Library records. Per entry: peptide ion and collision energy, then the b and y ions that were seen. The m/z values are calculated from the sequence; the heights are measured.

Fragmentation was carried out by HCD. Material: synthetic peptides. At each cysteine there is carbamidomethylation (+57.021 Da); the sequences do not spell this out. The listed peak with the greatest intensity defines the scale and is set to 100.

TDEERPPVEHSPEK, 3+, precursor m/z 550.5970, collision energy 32
147.113 9 y1
217.082 33 b2
276.155 2 y2
299.153 6 y5++
316.138 2 b5++
346.124 3 b3
363.674 2 y6++
364.664 7 b6++
373.208 31 y3
413.190 4 b7++
460.240 15 y4
461.735 1 y8++
462.725 1 b8++
510.261 6 y9++
588.312 12 y10++
595.775 3 b10++
597.299 11 y5
631.268 6 b5
639.291 4 b11++
652.833 31 y11++
687.818 2 b12++
717.355 100 y12++
726.342 9 y6
728.321 1 b6
752.339 7 b13++
774.868 75 y13++
825.410 2 y7
922.463 2 y8
924.442 3 b8
1019.516 5 y9
1053.485 5 b9

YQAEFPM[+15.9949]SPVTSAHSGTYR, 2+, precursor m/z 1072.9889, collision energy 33
175.119 10 y1
292.129 100 b2
338.182 6 y2
363.166 53 b3
492.209 40 b4
496.251 17 y4
583.283 32 y5
588.294 7 y11++
631.810 12 y12++
639.277 18 b5
705.328 3 y13++
720.342 30 y6
736.330 2 b6
753.854 94 y14++
791.379 19 y7
827.388 30 y15++
878.411 32 y8
891.909 2 y16++
927.428 12 y17++
970.398 2 b8
979.459 38 y9
1078.528 8 y10
1175.580 88 y11
1262.612 38 y12
1409.648 6 y13
1506.701 57 y14
1653.769 2 y15

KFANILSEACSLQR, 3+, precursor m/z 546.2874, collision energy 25
175.119 13 y1
252.150 3 y4++
287.671 3 b5++
303.178 19 y2
332.166 23 y5++
344.213 14 b6++
347.208 2 b3
367.684 14 y6++
387.729 12 b7++
416.262 18 y3
432.206 2 y7++
452.250 6 b8++
461.251 9 b4
475.722 12 y8++
487.769 8 b9++
503.294 61 y4
532.264 4 y9++
567.784 2 b10++
574.335 100 b5
611.300 2 b11++
663.324 96 y5
687.419 36 b6
734.361 59 y6
774.451 15 b7
863.404 22 y7
903.493 37 b8
950.436 82 y8
974.531 20 b9
1063.520 2 y9
1134.561 3 b10
1221.593 3 b11

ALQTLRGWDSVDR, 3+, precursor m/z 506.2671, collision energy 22
175.119 1 y1
185.128 15 b2
313.187 4 b3
342.214 1 b6++
414.235 1 b4
476.246 5 y4
495.741 3 y8++
552.283 9 y9++
591.273 4 y5
602.807 48 y10++
666.836 100 y11++
723.378 2 y12++
834.374 2 y7

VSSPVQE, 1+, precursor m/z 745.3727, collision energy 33
276.119 85 y2
371.193 22 b4
375.187 7 y3
470.261 9 b5
472.240 100 y4
559.272 22 y5
598.320 5 b6

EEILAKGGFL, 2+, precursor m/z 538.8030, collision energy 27
132.102 19 y1
259.092 47 b2
279.170 6 y2
353.218 5 y7++
372.177 15 b3
393.213 2 y4
409.760 7 y8++
485.261 2 b4
521.308 34 y5
556.298 1 b5
592.345 100 y6
705.429 86 y7
798.436 2 b8
818.513 40 y8
945.504 4 b9

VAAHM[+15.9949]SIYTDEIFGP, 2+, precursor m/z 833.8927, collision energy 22
116.071 46 y1
173.092 76 y2
320.160 85 y3
433.245 8 y4
495.739 1 b9++
526.244 2 b5
553.253 9 b10++
562.287 2 y5
613.276 2 b6
617.774 100 b11++
674.316 64 b12++
677.314 2 y6
726.360 19 b7
747.850 30 b13++
776.361 34 b14++
778.362 3 y7
889.424 13 b8
941.425 6 y8
990.471 5 b9
1105.498 7 b10
1234.541 33 b11
1347.625 73 b12
1494.693 30 b13
1551.715 10 b14

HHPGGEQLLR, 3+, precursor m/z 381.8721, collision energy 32
138.066 2 b2++
175.119 36 y1
186.593 1 b3++
215.103 15 b4++
243.614 10 b5++
275.125 100 b2
288.203 30 y2
308.135 9 b6++
372.165 3 b7++
401.287 38 y3
429.199 2 b4
435.246 4 y8++
486.221 8 b5
529.346 23 y4
615.263 7 b6
658.388 3 y5
715.410 8 y6
743.322 3 b7
772.431 16 y7